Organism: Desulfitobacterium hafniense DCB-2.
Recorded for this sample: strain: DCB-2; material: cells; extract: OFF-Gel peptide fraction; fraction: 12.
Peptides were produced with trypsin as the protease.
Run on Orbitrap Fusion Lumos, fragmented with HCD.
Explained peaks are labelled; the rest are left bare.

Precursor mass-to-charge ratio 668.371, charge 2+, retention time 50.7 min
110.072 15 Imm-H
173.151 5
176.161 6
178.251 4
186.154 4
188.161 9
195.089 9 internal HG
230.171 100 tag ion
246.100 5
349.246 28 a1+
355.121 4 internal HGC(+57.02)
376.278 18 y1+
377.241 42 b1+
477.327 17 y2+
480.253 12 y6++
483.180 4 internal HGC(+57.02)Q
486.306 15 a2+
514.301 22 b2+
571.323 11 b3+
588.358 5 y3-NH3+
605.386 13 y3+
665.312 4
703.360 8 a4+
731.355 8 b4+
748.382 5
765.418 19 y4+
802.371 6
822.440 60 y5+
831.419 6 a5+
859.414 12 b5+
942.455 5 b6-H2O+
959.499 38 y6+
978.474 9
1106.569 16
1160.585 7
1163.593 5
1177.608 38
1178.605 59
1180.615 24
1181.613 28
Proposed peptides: {"(+229.16)-FHGC(+57.02)QTK(+229.16)": 0.99}
Calculated monoisotopic mass: 1334.7171 Da; Cleavages seen: 6 of 6; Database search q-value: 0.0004; Protein's organism: Desulfitobacterium hafniense; Observed mass: 1334.727 Da; Stretches of unproven order: none